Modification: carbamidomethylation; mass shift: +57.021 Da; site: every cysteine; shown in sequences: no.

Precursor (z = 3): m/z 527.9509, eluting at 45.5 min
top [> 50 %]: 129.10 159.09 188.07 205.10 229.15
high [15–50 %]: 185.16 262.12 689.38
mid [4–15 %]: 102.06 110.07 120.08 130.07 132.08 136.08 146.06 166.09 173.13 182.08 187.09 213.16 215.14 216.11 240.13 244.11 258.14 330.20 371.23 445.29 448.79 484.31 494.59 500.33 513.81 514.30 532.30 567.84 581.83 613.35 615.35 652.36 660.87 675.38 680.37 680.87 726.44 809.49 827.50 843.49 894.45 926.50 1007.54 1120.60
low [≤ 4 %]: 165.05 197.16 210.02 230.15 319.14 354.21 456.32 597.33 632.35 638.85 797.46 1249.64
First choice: KELIEKHAGGVTGGW (confident, 99%)
Modifications: none
Chemical formula: C71H112N20O21
Bond coverage: 8 of 14
Species: Homo sapiens
Measured neutral mass: 1580.831 Da
Order not shown by the fragments: K1-E2, I4-E5, K6-G10
Annotation: imm. E (102.06), imm. H (110.07), imm. W (159.09), y(1)-18 (187.09), y(1) (205.10), a(2) (230.15), b(2)-18 (240.13), y(2)-18 (244.11), b(2) (258.14), y(2) (262.12), y(3) (319.14), b(3) (371.23), b(10)^2 (532.30), b(11)^2 (581.83), b(5) (613.35), b(12)^2 (632.35), b(13)^2 (660.87), b(14)-18^2 (680.37), b(14)-18^2 iso1 (680.87), b(14)^2 (689.38)

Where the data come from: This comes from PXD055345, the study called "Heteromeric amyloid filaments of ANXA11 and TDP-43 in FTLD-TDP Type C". The sample derives from Homo sapiens. The sample: material: prefrontal cortex, sarkosyl-insoluble filament extract; clinical group: FTLD-TDP type C; extract: sarkosyl-insoluble, chymotrypsin digest; fraction: 3. Digestion enzyme: chymotrypsin. Recorded with HCD fragmentation (instrument: Q Exactive Plus).